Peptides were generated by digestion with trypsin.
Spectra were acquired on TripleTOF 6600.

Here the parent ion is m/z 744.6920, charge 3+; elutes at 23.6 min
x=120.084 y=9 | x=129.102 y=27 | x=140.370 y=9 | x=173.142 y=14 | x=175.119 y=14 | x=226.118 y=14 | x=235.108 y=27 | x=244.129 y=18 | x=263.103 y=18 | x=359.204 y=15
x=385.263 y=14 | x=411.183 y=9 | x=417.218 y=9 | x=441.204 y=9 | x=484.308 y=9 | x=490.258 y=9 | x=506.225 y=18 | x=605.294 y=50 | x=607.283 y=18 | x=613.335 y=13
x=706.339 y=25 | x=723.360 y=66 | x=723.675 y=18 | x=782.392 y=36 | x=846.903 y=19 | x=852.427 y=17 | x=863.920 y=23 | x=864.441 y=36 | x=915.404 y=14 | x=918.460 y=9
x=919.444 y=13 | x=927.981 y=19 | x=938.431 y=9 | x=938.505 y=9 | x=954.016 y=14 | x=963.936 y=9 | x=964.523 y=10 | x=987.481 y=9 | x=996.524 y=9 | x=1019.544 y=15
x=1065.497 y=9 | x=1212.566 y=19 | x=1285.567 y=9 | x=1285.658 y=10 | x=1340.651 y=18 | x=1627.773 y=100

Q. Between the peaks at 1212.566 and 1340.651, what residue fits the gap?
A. The separation is 128.085, consistent with lysine (K) at residue mass 128.095.

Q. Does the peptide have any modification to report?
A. Yes, the following: oxidation on M11 and oxidation on M13.

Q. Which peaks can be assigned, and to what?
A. 175.12: y1 | 235.11: a2 | 244.13: internal-DK | 263.10: b2 | 385.26: y3 | 484.31: y4 | 490.26: internal-FDKV | 506.23: b4 | 605.29: b5 | 706.34: b6 | 723.36: precursor-64(3+) | 863.92: y15(2+) | 915.40: b16-18(2+) | 918.46: y8 | 919.44: y16-17(2+) | 927.98: y16(2+) | 963.94: b17-18(2+) | 1065.50: y9 | 1212.57: y10 | 1340.65: y11 | 1627.77: y14

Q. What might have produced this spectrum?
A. DFDKVTADKFM[Oxidation]GM[Oxidation]TEVPLR (0.99)